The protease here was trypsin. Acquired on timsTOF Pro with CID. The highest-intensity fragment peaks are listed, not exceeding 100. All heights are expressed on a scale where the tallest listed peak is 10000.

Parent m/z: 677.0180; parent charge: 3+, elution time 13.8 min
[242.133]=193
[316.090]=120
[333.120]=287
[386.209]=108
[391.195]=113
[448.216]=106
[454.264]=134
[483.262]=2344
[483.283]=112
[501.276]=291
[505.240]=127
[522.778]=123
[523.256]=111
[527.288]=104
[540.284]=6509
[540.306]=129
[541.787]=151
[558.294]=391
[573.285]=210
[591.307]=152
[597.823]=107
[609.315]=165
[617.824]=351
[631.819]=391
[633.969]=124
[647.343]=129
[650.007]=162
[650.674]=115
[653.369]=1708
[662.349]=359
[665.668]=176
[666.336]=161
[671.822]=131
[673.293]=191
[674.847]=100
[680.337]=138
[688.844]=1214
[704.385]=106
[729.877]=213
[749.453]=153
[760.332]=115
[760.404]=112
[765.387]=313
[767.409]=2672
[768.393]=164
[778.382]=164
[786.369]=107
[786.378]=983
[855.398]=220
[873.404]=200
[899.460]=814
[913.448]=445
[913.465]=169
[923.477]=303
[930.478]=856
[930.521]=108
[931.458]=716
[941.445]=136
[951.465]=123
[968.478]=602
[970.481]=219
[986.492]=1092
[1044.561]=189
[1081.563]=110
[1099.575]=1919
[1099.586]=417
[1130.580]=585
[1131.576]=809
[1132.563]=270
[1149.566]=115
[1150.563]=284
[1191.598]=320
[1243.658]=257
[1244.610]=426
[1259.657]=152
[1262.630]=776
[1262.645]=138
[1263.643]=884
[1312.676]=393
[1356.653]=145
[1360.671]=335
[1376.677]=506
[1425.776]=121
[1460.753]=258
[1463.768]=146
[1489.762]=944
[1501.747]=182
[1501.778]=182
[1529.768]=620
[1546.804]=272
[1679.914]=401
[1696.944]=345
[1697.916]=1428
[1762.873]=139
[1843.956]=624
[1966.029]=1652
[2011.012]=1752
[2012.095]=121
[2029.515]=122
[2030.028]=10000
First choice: ANM(+15.99)PDKIISLYNIGPAAS(-18.01)R
Confidence: 85%
Molecular formula: C89H145N25O27S
Error: -6.9 ppm
Intensity explained: 51%
Bonds covered: 12 of 18
Observed mass: 2028.032 Da
Order taken from the database: A1-N2, P4-K6, A16-R19
Peaks accounted for: y5 2+ (242.133); b3-NH3 (316.090); b3 (333.120); y4 (386.209); internal-LYN (391.195); internal-YNIG (448.216); internal-PDKI (454.264); y5 (483.262); y6-NH3 (523.256); y6 (540.284); b10-NH3 2+ (541.787); b11 2+ (631.819); y7 (653.369); b6 (673.293); b12-NH3 2+ (680.337); b12 2+ (688.844); b14-NH3 2+ (765.387); y8 (767.409); b7 (786.378); b8 (899.460); y9-NH3 (913.448); y17-H2O 2+ (913.465); y9 (930.478); b9-H2O (968.478); y18-H2O 2+ (970.481); b9 (986.492); b10-H2O (1081.563); b10 (1099.586); y11 (1130.580); y11 isotope (1131.576); y12 (1243.658); b11-H2O (1244.610); b11 (1262.645); b12-CH4SO (1312.676); b12 (1376.677); b13 (1489.762); b14-NH3 (1529.768); b14 (1546.804); y16-NH3 (1679.914); y16 (1696.944); y17 (1843.956)